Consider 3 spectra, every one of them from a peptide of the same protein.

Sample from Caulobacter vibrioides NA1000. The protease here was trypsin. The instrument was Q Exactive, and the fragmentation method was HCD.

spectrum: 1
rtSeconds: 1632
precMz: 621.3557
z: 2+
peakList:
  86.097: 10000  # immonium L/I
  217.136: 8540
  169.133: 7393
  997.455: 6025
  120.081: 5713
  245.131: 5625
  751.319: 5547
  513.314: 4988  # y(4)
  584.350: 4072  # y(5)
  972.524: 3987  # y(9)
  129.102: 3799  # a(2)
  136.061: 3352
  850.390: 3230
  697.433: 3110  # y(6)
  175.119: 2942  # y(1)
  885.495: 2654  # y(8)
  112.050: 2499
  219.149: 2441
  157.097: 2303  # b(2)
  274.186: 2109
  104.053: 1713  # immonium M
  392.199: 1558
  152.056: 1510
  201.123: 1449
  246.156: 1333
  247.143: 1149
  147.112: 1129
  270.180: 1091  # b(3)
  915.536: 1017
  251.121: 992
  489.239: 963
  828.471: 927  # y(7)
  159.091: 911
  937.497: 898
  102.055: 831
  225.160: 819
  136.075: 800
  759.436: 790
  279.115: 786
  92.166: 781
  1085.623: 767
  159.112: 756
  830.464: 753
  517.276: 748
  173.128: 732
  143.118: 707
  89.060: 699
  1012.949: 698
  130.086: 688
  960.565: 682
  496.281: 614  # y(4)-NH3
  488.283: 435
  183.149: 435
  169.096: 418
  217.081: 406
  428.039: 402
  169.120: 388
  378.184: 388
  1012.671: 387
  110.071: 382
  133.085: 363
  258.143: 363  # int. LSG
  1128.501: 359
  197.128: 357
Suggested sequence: GVLSGMLAPIQR
Confidence: 99%
Other possibilities: none found
Probably mixed in: IMFVMMNEAR (2+), giving b(2) 245.131, y(2) 246.156, b(3) 392.199, y(4) 489.239, y(6) 751.319, y(7) 850.390, y(8) 997.455, y(9) 1128.501

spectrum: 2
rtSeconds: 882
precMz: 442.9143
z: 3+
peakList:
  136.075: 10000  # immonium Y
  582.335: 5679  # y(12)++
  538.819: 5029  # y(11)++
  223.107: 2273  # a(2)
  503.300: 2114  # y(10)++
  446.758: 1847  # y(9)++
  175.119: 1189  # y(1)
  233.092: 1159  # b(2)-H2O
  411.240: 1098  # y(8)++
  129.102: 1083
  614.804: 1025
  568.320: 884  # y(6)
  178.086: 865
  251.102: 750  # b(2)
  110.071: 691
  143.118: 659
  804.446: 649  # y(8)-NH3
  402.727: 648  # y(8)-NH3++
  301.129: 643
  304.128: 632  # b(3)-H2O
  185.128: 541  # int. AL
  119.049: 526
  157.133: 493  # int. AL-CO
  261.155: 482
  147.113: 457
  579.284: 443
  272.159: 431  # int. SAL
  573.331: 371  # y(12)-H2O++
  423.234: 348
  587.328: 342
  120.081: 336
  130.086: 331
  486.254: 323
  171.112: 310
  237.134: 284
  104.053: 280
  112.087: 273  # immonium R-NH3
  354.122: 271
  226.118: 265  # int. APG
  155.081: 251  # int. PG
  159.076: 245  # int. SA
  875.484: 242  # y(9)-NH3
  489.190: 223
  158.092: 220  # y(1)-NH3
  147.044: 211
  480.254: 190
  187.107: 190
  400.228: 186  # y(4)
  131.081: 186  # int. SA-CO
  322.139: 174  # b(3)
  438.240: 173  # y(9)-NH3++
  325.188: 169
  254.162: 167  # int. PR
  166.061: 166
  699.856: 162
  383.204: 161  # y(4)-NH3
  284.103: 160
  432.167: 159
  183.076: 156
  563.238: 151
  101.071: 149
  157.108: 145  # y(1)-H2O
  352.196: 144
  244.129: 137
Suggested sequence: YSALAPRPAPGAR
Confidence: 99%
Other possibilities: none found

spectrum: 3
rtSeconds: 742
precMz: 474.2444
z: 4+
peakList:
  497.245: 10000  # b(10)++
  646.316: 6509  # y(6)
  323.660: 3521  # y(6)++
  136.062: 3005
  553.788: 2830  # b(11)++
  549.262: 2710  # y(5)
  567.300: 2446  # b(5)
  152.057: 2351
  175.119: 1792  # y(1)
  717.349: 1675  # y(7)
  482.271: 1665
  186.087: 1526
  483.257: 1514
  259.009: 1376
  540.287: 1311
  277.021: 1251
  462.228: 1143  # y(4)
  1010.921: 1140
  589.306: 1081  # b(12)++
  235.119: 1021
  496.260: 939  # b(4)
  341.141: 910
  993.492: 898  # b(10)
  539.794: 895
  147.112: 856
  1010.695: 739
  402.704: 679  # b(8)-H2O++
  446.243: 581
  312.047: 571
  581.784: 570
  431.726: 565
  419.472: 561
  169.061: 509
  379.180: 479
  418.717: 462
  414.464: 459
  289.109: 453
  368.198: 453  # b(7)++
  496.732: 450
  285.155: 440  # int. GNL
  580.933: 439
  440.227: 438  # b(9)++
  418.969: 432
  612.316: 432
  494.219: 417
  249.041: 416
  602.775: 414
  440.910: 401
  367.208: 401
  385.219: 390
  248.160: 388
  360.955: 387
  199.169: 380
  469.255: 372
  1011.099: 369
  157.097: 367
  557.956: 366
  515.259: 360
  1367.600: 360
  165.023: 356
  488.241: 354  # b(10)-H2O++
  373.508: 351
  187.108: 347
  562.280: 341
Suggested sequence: TRTHAPASGNLAAPSSAER
Confidence: 99%
Other possibilities: none found

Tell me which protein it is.
Translation initiation factor IF-2 (infB, Q9AC25).

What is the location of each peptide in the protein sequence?
TRTHAPASGNLAAPSSAER (49-67), YSALAPRPAPGAR (296-308), GVLSGMLAPIQR (898-909).

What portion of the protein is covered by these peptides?
The peptides cover 44 of the 1009 residues, i.e. 4%.